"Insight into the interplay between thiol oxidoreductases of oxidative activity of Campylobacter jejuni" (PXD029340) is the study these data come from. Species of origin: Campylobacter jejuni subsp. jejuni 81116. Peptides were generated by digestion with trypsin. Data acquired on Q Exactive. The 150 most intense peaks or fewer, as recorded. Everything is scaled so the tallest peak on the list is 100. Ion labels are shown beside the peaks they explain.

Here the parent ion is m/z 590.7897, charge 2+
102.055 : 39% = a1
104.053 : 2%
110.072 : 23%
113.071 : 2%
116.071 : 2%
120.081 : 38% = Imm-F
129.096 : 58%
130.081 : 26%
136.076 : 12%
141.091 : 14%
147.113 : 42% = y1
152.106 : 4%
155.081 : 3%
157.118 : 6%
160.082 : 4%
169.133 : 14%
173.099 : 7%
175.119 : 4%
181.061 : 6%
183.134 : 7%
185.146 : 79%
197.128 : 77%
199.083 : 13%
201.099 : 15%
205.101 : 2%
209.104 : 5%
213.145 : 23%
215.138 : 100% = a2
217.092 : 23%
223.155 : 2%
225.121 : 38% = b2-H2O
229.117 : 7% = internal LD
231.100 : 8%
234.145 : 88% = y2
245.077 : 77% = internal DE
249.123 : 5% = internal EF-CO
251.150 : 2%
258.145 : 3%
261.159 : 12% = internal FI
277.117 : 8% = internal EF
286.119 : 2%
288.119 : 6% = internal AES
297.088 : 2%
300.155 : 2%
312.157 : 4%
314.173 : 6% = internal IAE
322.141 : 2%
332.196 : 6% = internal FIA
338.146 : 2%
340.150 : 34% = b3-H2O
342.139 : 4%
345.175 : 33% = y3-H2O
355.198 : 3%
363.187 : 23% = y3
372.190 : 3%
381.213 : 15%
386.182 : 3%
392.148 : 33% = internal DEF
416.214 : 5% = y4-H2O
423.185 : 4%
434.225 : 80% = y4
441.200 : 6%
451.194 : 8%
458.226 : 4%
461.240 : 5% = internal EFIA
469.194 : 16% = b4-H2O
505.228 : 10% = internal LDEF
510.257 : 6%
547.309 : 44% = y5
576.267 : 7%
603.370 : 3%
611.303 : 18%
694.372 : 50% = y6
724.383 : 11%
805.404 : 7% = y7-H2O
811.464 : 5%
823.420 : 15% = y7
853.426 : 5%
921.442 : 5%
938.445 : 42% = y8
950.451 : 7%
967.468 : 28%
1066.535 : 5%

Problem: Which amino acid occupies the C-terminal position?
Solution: Lysine, symbol K.

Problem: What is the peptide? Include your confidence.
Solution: ELDEFIAESK
Match confidence: 99%

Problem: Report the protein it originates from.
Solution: Transporter substrate-binding domain-containing protein (CHQ01_00230, A0A5Y9J8H3), residues 218 to 227 (other genes whose proteins hold it: 19).

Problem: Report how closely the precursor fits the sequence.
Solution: The error is -0.9 ppm relative to the theoretical m/z of 590.7902.